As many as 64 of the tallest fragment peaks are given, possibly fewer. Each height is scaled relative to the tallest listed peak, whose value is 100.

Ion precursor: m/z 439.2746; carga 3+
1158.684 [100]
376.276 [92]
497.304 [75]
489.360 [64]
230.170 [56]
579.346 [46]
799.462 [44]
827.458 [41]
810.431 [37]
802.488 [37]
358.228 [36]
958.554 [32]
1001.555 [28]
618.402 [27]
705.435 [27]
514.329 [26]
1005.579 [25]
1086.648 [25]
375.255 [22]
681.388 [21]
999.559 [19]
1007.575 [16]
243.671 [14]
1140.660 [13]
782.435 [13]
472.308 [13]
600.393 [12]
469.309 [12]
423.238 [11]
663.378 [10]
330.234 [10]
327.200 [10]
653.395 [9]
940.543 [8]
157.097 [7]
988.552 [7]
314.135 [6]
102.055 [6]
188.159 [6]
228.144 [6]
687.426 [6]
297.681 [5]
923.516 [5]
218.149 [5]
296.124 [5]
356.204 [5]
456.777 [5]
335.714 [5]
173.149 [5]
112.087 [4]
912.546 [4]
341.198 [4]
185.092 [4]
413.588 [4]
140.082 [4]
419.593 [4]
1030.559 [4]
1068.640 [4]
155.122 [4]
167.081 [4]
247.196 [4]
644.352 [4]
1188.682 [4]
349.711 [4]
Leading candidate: [TMT6plex]-QRPSEIK[TMT6plex]
Posterior probability: 99%
Runners-up: none in contention
Chemical formula: C52[13C]8H104N14[15N]2O16
Monoisotopic mass: 1314.8025 Da
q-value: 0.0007
Protein match: Keratin, type I cytoskeletal 16 (KRT16, P08779)
Location: 156-162
Organism: Homo sapiens
Neutral mass: 1314.802 Da
Ion assignments:
376.276 → y1
497.304 → b2-NH3
489.360 → y2
230.170 → tag ion
799.462 → a5
827.458 → b5
810.431 → b5-NH3
802.488 → y5
358.228 → b1
618.402 → y3
705.435 → y4
514.329 → b2
681.388 → b4-NH3
600.393 → y3-H2O
330.234 → a1
940.543 → b6
157.097 → internal PS-CO
314.135 → internal PSE
102.055 → imm(E)
687.426 → y4-H2O
297.681 → b3-NH3 2+
923.516 → b6-NH3
296.124 → internal PSE-H2O
112.087 → imm(R-NH3)
912.546 → a6
341.198 → b4-NH3 2+
185.092 → internal PS
167.081 → internal PS-H2O
349.711 → b4 2+

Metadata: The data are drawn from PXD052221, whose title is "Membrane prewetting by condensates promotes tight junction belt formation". Sample source (organism): Canis lupus familiaris. The sample: strain: MDCK-II. Peptides were generated by digestion with trypsin. The instrument in this experiment was Orbitrap Fusion Lumos.